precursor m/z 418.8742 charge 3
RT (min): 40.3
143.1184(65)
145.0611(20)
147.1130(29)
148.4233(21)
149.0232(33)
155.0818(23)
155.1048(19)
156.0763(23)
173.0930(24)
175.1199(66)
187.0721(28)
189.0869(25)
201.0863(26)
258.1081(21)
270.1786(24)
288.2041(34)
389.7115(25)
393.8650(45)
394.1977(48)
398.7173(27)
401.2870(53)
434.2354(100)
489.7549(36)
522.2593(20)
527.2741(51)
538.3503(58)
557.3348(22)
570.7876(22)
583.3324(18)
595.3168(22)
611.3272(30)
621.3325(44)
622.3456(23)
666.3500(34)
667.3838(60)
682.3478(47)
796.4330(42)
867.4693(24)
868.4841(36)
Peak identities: y(1) at 175.1199, y(2) at 288.2041, y(3) at 401.2870, y(4) at 538.3503, y(5) at 667.3838, y(6) at 796.4330, y(6)++ at 398.7173, y(7) at 867.4693, y(7)++ at 434.2354, y(9)++ at 527.2741, y(10)++ at 570.7876, y(6)-H2O++ at 389.7115, y(8)-H2O++ at 489.7549, internal-GS at 145.0611, internal-EA-CO at 173.0930, internal-GE at 187.0721, internal-EA at 201.0863, internal-GEA at 258.1081
Sequences that fit: {"GGSGEAEEHLIR": 0.99}
Mods: none
Calculated mass: 1253.6000 Da
Precursor error: +0.6 ppm
Matched intensity: 52%
Cleavages seen: 9 of 11
Protein match: Lymphocyte-specific protein 1 (Lsp1, P19973)
Location: 150-161
Observed mass: 1253.601 Da
Order not fixed by the main ion series: G4-E5

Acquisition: The specimen is from Mus musculus. The digestion used trypsin. Peptides were fragmented with HCD and the spectra were recorded on Orbitrap Exploris 480.